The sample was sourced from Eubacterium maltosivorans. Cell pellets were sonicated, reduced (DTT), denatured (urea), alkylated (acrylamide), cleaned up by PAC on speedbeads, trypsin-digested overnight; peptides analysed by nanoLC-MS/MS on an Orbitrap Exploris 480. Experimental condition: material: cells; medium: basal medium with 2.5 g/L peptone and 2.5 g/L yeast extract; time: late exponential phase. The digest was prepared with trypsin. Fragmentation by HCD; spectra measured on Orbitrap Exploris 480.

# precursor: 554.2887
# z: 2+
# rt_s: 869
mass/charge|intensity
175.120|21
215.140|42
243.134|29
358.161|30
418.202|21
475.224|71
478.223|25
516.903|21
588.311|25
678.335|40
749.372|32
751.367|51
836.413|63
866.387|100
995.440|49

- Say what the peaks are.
  y8	836.41
y6	678.34
y7	749.37
y4	478.22
y1	175.12

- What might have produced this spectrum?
  ASLSASLTDSR
Assignment confidence: highly likely, 90%
Other contenders: none in contention
Likely co-fragmented peptide: LEDYIGQDR [z=2] - b2 243.13, b3 358.16, y3 418.20, y4 475.22, y5 588.31, y6 751.37, y8 995.44